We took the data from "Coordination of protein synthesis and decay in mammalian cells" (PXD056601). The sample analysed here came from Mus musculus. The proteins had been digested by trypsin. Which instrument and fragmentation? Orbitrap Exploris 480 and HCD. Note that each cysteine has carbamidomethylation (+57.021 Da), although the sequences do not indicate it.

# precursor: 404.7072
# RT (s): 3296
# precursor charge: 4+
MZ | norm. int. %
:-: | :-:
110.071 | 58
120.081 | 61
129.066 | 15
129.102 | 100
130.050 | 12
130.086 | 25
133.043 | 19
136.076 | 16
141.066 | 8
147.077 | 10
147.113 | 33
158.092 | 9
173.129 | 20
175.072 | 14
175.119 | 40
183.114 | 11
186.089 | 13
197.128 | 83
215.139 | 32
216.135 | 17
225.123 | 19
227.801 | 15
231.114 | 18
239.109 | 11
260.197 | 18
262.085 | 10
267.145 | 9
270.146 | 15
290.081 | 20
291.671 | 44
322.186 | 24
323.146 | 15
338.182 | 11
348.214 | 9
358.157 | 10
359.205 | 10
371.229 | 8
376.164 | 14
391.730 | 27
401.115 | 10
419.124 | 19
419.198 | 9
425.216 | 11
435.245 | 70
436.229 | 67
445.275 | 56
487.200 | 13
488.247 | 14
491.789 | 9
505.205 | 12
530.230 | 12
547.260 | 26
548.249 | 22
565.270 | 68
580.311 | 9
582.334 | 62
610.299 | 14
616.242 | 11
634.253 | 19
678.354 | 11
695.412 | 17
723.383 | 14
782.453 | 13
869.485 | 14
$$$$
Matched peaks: 147.113 (y1); 260.197 (y2); 445.275 (y4); 582.334 (y5); 291.671 (y5^2+); 695.412 (y6); 348.214 (y6^2+); 782.453 (y7); 391.730 (y7^2+); 869.485 (y8); 435.245 (y8^2+); 491.789 (y9^2+); 216.135 (b2); 376.164 (b3); 505.205 (b4); 634.253 (b5); 129.102 (y1-H2O); 130.086 (y1-NH3); 371.229 (y3-NH3); 358.157 (b3-H2O); 487.200 (b4-H2O); 616.242 (b5-H2O); 323.146 (internal-HGQ); 338.182 (internal-SLH); 401.115 (internal-CEE-H2O); 419.124 (internal-CEE); 425.216 (internal-SSLH); 436.229 (internal-LHGQ); 110.071 (immonium H); 133.043 (immonium C(cam))
Leading candidate: SKCEELSSLHGQLK
Conf.: 99%
Mods: only the fixed ones
Chemical formula: C67H114N20O24S
Precursor error: -2.4 ppm
Order taken from the database: S1-K2, G11-Q12